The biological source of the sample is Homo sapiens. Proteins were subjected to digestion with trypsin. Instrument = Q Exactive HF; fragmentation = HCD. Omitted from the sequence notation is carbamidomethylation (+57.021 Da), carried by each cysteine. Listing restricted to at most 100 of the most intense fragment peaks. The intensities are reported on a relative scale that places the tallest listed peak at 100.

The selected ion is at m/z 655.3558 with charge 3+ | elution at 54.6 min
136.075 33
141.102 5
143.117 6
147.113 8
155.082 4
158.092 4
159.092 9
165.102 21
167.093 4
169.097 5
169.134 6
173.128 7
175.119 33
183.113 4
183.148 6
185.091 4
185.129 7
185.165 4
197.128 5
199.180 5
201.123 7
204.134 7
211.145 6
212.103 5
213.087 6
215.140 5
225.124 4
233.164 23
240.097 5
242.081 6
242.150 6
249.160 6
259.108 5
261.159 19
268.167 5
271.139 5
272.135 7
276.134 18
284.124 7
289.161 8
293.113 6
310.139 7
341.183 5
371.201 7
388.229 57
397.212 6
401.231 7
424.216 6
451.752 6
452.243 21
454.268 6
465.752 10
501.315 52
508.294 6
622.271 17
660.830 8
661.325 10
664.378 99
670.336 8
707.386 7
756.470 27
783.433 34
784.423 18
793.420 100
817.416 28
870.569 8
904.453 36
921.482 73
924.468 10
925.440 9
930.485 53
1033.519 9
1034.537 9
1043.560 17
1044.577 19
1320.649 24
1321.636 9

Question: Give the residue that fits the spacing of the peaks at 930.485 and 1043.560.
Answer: The observed gap, 113.075, agrees with the residue mass of leucine or isoleucine (L/I), 113.084.

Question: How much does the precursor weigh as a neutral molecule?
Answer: The neutral mass is 1963.046 Da, from (m/z − 1.00728) × 3.

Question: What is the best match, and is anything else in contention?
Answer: LPDKTVEFLQEYIVNR
Assignment confidence: confident, 99%
Close rivals: none close

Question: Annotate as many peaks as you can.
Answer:
y1 175.119
y2 289.161
y3 388.229
y4 501.315
y5 664.378
y6 793.420
y6²⁺ 397.212
y7 921.482
b2 211.145
b4 454.268
b7 783.433
b8 930.485
b8²⁺ 465.752
b9 1043.560
y1-NH3 158.092
y2-NH3 272.135
y3-NH3 371.201
y7-NH3 904.453
y7-H2O²⁺ 452.243
a2 183.148
TV-CO internal 173.128
TV-H2O internal 183.113
PD-CO internal 185.091
TV internal 201.123
PD internal 213.087
FL-CO internal 233.164
LQ internal 242.150
FL internal 261.159
EY internal 293.113
PDK internal 341.183
imm(Y) 136.075